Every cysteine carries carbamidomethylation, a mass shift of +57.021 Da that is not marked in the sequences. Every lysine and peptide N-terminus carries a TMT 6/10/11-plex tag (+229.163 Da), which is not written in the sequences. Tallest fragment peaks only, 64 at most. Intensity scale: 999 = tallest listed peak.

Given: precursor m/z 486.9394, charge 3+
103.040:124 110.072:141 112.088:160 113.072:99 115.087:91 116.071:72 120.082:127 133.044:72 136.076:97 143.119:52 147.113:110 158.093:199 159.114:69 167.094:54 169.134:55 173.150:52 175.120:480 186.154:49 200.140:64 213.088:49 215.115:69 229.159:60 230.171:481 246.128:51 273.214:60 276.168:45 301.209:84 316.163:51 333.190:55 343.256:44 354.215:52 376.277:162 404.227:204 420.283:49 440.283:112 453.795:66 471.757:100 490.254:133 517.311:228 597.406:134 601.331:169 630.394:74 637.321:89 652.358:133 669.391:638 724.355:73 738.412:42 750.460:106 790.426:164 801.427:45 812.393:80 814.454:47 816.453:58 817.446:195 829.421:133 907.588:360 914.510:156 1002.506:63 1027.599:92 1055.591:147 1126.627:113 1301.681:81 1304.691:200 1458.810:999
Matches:
#1 ARPDCIIATGR (0.99)
Modified residues: only the fixed ones | Molecular formula: C58[13C]4H108N19[15N]O18S | Calculated monoisotopic mass: 1457.7976 Da | Precursor mass error: -0.8 ppm | Backbone bonds with an ion: 8 of 10 | Cleavage: one end was not made by the enzyme | Residues whose order the peaks leave open: P3-D4, T9-G10
Fragment annotation: 1458.810 p, 669.391 b4, 230.171 whole tag, 175.120 y1, 517.311 y5, 404.227 y4, 158.093 y1-17, 790.426 y7, 112.088 imm. R-17, 1055.591 b7, 829.421 b5, 652.358 b4-17, 1126.627 b8, 440.283 b2-17, 471.757 b6^2+, 1027.599 a7, 301.209 b1, 812.393 b5-17, 630.394 y6, 133.044 imm. C(cam), 215.115 y2-17, 1002.506 y9, 229.159 b2^2+, 273.214 a1, 333.190 y3, 316.163 y3-17, 801.427 a5

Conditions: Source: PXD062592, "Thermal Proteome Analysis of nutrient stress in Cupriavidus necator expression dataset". The origin of the sample is Cupriavidus necator H16. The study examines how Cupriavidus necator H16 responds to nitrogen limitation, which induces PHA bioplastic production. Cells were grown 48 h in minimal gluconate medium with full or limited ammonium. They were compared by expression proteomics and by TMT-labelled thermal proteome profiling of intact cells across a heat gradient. Conditions of this sample: strain: H16; material: cells. Protease used: trypsin. Tandem mass spectra were obtained on Q Exactive. Fragment peaks have been charge-reduced to 1+ wherever their charge could be determined.